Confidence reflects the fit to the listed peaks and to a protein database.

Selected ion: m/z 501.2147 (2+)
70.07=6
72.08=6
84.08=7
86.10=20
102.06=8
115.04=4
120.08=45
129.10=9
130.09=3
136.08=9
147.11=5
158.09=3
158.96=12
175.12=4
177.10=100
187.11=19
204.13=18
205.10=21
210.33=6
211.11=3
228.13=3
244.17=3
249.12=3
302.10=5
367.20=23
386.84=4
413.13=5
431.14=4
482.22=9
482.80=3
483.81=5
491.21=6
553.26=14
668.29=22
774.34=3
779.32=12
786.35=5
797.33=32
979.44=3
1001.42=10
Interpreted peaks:
| m/z | ion |
|---|---|
| 84.08 | immonium K-NH3 |
| 102.06 | immonium E |
| 120.08 | immonium F |
| 129.10 | y1-H2O |
| 130.09 | y1-NH3 |
| 136.08 | immonium Y |
| 147.11 | y1 |
| 177.10 | a2 |
| 187.11 | y2-NH3 |
| 204.13 | y2 |
| 205.10 | b2 |
| 302.10 | internal-DAD |
| 367.20 | y3 |
| 431.14 | internal-EDAD |
| 482.22 | y4 |
| 553.26 | y5 |
| 668.29 | y6 |
| 779.32 | y7-H2O |
| 797.33 | y7 |
| 1001.42 | precursor |
Likeliest peptide: GFEDADYGK (confident)
Modified residues: none; Molecular formula: C44H60N10O17; Precursor mass error: +1.1 ppm; Intensity explained: 78%; Cleavages seen: 7 of 8; Source protein: Blue (Type 1) copper domain-containing protein (NVIE_029580, A0A060HUZ2); Species: Nitrososphaera viennensis; Precursor neutral mass: 1000.415 Da; Residues the ladder does not order: G1-F2

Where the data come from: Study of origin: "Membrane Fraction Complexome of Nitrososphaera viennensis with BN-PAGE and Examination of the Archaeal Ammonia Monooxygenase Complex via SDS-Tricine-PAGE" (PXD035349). This sample is of Nitrososphaera viennensis EN76 origin. Membrane fractions were isolated by ultracentrifugation, solubilised with DDM and separated by 3-12% BN-PAGE or 15% SDS-Tricine-PAGE. Gel bands were reduced, alkylated and digested with trypsin, chymotrypsin or GluC, then desalted on C18 StageTips. Analysis by nanoLC-MS/MS on a Q Exactive HF-X with HCD. Sample details: strain: EN76; material: membrane fraction; medium: freshwater medium with ammonium chloride and pyruvate; setting: continuous bioreactor culture; extract: n-dodecyl-beta-D-maltoside solubilised membrane proteins, gel bands. Peptides were generated by digestion with trypsin. These are deconvoluted peaks, so an ion of higher charge, the precursor included, can appear at its 1+ m/z.